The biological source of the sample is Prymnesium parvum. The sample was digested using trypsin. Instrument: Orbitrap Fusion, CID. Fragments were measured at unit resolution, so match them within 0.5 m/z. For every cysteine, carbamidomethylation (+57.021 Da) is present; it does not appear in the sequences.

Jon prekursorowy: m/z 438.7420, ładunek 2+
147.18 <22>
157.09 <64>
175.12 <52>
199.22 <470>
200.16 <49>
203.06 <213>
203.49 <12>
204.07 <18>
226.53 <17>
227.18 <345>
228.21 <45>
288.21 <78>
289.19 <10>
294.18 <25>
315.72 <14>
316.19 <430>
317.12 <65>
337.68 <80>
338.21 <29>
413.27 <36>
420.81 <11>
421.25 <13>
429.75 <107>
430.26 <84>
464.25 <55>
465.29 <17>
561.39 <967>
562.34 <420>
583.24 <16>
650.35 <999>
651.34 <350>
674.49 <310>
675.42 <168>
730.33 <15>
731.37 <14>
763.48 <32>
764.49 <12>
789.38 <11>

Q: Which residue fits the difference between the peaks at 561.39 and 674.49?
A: The difference is 113.10, which corresponds to leucine or isoleucine (L/I), residue mass 113.08.

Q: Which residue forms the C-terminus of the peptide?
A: The residue is lysine (K).

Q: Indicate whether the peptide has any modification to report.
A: No modifications to list.

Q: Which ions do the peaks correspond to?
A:
y1+	147.18
a2+	175.12
b2+	203.06
a3+	288.21
y2+	294.18
b3+	316.19
y6++	337.68
b4+	413.27
precursor-H2O++	429.75
y4+	464.25
y4+ isotope	465.29
y5+	561.39
y5+ isotope	562.34
y6+	674.49
y6+ isotope	675.42

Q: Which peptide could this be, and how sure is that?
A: SDIPGLFK (near certain, 99%)

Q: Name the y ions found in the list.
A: y1, y2, y4, y5 and y6.

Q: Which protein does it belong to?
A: Centrosomal protein of 162 kDa (AB1Y20_020749, A0AB34JYA7), residues 232 to 239.

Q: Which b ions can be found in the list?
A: b2, b3 and b4.

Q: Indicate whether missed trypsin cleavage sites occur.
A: None present.